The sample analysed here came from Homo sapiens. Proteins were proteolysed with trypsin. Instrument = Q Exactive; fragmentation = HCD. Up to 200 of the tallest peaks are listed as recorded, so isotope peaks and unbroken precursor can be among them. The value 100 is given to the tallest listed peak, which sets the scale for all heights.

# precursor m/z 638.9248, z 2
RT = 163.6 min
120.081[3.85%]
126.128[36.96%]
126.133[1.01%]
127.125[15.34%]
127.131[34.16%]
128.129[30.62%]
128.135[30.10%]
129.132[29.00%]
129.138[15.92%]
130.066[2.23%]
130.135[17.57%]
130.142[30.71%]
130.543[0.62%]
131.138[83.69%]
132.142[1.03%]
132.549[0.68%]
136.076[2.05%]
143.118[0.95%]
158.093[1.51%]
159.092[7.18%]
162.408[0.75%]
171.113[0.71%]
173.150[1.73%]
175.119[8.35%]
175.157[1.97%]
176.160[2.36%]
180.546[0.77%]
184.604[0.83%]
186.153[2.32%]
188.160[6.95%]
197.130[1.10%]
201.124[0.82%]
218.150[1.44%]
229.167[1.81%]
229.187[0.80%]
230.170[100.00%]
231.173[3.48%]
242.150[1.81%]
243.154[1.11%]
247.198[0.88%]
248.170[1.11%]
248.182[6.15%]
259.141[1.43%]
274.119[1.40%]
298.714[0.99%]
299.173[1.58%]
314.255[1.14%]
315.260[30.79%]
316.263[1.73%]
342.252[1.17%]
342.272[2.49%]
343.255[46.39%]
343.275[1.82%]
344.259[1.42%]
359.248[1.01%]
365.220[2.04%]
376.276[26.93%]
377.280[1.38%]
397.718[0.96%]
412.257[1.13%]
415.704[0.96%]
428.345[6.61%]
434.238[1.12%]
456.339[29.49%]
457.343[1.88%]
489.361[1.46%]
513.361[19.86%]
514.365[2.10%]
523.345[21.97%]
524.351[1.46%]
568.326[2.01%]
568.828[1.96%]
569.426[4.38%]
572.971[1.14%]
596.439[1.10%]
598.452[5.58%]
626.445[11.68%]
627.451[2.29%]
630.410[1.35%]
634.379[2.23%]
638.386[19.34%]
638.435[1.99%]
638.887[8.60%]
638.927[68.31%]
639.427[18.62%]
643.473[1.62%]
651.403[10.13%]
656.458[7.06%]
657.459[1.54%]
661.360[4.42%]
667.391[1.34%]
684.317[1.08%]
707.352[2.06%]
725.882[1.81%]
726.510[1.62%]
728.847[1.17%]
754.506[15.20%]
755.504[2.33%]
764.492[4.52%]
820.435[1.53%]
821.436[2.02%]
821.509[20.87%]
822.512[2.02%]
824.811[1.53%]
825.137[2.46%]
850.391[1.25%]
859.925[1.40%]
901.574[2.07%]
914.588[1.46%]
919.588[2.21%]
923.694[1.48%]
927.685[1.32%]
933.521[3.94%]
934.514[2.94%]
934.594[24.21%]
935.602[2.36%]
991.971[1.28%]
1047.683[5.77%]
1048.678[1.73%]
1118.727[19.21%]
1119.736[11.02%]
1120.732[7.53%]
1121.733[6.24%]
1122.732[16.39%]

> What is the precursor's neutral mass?
1275.835 Da, where the mass equals 2 times (m/z − 1.00728).

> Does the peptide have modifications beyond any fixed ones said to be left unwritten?
Yes. What should be reported: a TMT 6/10/11-plex tag on the N-terminus and a TMT 6/10/11-plex tag on K7.

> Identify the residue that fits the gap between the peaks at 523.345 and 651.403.
Gap 128.058: glutamine (Q), residue mass 128.059.

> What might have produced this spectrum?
{"[TMT6plex]-ILGLQFK[TMT6plex]": "near certain, 99%"}

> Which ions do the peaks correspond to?
y1 +K[TMT6plex] = 376.276, y2 +F = 523.345, y3 +Q = 651.403, y4 +L = 764.492, y5 +G = 821.509, y6 +L = 934.594, b1 +[TMT6plex]-I = 343.255, b2 +L = 456.339, b3 +G = 513.361, b4 +L = 626.445, b5 +Q = 754.506, b6 +F = 901.574, y1-NH3 = 359.248, y3-NH3 = 634.379, a1 = 315.260, a2 = 428.345, a4 = 598.452, a5 = 726.510, p-NH3 2+ = 630.410, p 2+ = 638.927, internal LG-CO = 143.118, internal LG = 171.113, internal LQ = 242.150, internal GLQ = 299.173, internal LGLQ = 412.257, immonium F = 120.081, intact tag = 230.170, tag reporter = 126.128, tag reporter = 126.133, tag reporter = 127.125, tag reporter = 127.131, tag reporter = 128.129, tag reporter = 128.135, tag reporter = 129.132, tag reporter = 129.138, tag reporter = 130.135, tag reporter = 130.142, tag reporter = 131.138, tag reporter isotope = 132.142, intact tag isotope = 231.173, a1 isotope = 316.263, b1 isotope = 344.259, y1 isotope = 377.280, b2 isotope = 457.343, b3 isotope = 514.365, y2 isotope = 524.351, b4 isotope = 627.451, p 2+ isotope = 639.427, b5 isotope = 755.504, y5 isotope = 822.512, y6 isotope = 935.602

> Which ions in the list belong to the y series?
y1, y2, y3, y4, y5 and y6.

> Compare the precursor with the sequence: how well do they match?
The theoretical value, m/z 638.9233, yields a relative error of +2.4 ppm.

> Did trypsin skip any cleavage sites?
Zero missed sites.

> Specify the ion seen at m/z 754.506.
The identity of the m/z 754.506 peak is b5: the first 5 residues (ILGLQ), charge 1+.